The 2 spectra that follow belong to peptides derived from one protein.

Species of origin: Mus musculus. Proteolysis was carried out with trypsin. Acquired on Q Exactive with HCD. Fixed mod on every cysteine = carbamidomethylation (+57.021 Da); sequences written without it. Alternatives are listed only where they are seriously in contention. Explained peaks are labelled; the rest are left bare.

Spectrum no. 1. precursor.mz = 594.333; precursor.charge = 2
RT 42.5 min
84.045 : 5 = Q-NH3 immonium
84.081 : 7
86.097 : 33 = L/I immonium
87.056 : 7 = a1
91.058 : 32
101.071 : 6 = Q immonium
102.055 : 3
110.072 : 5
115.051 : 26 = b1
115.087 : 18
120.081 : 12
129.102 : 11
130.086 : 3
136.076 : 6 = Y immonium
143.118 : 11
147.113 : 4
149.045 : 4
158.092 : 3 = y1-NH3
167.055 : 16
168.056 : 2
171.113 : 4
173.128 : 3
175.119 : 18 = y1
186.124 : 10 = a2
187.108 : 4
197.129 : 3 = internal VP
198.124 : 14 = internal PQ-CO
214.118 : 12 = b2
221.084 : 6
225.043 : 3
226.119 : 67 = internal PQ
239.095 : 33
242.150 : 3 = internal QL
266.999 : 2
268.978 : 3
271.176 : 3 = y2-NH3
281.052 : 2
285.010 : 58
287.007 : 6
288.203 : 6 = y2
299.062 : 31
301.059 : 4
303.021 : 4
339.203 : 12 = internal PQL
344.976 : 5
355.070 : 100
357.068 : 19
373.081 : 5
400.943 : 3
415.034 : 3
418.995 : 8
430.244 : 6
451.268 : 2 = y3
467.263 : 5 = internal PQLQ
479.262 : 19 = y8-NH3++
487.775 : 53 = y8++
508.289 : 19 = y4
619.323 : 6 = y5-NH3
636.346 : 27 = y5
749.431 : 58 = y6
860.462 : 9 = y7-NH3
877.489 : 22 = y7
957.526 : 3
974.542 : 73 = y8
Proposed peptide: (+43.01)-AVPQLQGYLR [85%]

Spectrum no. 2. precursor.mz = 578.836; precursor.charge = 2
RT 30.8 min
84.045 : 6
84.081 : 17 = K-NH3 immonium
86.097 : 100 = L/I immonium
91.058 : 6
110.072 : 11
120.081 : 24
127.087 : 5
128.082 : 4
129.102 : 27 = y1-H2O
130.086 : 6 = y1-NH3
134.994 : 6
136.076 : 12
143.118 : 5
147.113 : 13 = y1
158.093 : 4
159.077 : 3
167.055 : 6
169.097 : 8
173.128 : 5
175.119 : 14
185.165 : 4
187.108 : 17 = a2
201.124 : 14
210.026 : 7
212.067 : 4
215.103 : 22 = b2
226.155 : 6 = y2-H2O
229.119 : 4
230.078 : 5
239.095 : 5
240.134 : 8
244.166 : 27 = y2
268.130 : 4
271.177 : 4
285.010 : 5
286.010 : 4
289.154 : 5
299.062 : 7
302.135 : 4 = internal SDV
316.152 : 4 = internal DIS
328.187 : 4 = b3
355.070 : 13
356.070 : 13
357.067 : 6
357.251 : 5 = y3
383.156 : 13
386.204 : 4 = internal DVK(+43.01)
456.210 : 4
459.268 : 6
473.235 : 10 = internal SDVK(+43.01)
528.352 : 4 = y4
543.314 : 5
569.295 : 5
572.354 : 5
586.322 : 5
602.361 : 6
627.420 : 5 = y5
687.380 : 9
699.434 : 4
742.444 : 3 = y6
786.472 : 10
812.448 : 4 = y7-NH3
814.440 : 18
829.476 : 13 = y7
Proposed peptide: VDISDVK(+43.01)IPK [90%]

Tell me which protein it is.
Large ribosomal subunit protein eL6 (Rpl6, P47911).

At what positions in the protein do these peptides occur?
VDISDVKIPK (209-218), AVPQLQGYLR (271-280).

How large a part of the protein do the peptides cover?
20 of 296 residues (7%).